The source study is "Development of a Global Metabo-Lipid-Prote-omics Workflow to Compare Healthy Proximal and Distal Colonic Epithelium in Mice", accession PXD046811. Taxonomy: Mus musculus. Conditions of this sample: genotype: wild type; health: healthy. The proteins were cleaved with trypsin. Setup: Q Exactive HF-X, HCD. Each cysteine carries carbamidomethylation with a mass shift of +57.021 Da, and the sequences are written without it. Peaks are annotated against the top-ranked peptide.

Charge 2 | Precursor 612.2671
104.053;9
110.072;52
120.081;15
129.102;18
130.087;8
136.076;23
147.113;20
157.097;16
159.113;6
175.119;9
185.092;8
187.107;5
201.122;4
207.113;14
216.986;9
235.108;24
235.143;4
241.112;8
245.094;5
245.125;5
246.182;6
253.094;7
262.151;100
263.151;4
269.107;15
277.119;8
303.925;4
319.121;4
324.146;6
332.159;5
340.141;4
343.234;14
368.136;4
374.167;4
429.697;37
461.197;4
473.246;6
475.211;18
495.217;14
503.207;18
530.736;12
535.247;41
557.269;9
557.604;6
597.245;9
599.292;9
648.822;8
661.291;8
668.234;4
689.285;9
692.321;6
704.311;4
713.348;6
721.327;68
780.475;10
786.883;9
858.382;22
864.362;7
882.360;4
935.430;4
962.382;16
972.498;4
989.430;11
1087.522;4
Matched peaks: y1 = 175.119, y2 = 262.151, y5 = 535.247, y6 = 721.327, y7 = 858.382, y7++ = 429.697, y8 = 989.430, y8++ = 495.217, y9++ = 530.736, b2 = 235.108, b4 = 503.207, b5 = 689.285, b8 = 962.382, y2-NH3 = 245.125, y4-NH3 = 461.197, a2 = 207.113, a4 = 475.211, a5 = 661.291, internal MH-CO = 241.112, internal MH = 269.107, internal HW = 324.146, internal AMH = 340.141, imm. M = 104.053, imm. H = 110.072, imm. Y = 136.076
Top hit: YAMHWGTDSR
Probability: 99%
Molecular formula: C53H74N16O16S
Matched intensity: 65%
Observed mass: 1222.520 Da
Peptide ends: one end was not made by the enzyme
Residues whose order the peaks leave open: G6-D8